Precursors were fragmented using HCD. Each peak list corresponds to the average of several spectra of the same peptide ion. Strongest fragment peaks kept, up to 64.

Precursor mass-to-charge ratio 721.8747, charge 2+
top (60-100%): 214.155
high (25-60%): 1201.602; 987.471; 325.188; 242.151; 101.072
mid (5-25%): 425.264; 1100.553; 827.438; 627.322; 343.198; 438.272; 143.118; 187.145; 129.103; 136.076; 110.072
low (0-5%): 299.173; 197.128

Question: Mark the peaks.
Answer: y3 (425.264); y5 (627.322); y7 (827.438); y8 (987.471); y9 (1100.553); y10 (1201.602); b2 (242.151); b3 (343.198); b3-H2O (325.188); b4-H2O (438.272); a1 (101.072); a2 (214.155); immonium H (110.072)

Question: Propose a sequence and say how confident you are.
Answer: [Carbamidomethyl]-ALTIC[Carbamidomethyl]TVSDHIR
Chance of being right: 99%

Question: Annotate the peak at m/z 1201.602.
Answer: The peak at m/z 1201.602 belongs to y10, i.e. the last 10 residues (TICTVSDHIR), charge 1+.

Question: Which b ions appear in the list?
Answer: b2 and b3.